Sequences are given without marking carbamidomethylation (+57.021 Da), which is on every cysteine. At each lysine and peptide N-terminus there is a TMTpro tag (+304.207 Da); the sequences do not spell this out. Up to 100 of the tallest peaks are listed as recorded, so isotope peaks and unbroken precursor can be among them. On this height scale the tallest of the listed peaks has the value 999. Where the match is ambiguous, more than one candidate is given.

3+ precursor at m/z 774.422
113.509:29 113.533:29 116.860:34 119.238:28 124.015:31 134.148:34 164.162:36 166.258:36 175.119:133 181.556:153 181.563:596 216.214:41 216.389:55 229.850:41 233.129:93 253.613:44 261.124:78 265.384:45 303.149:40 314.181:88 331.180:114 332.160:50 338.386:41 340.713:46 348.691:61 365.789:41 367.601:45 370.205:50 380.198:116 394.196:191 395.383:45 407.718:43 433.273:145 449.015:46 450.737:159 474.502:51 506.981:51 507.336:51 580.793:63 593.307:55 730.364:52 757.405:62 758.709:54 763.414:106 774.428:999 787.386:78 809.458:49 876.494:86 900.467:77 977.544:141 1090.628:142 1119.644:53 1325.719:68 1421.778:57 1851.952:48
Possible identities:
* QHGCLPYAITIVASMTVR: 0.99
Mods: only the fixed ones; Calculated monoisotopic mass: 2320.2356 Da; Bond coverage: 11 of 17; Precursor neutral mass: 2320.244 Da
Peak labels: y1 (175.119); y5 (593.307); y7 (763.414); y8 (876.494); y9 (977.544); y10 (1090.628); y13 (1421.778); b1 (433.273); b3²⁺ (314.181); b4 (787.386); b4²⁺ (394.196); b5 (900.467); b5²⁺ (450.737); b7²⁺ (580.793); internal PYA (332.160); tag reporter (134.148)

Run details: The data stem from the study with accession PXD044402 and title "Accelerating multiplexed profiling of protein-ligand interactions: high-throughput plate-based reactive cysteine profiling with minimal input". Species of origin: Homo sapiens. Experimental condition: strain: HEK293T; material: cell lysate; extract: DBIA-labelled cysteine peptides, streptavidin enrichment. Protease: trypsin. Instrument and fragmentation method: Orbitrap Eclipse, HCD.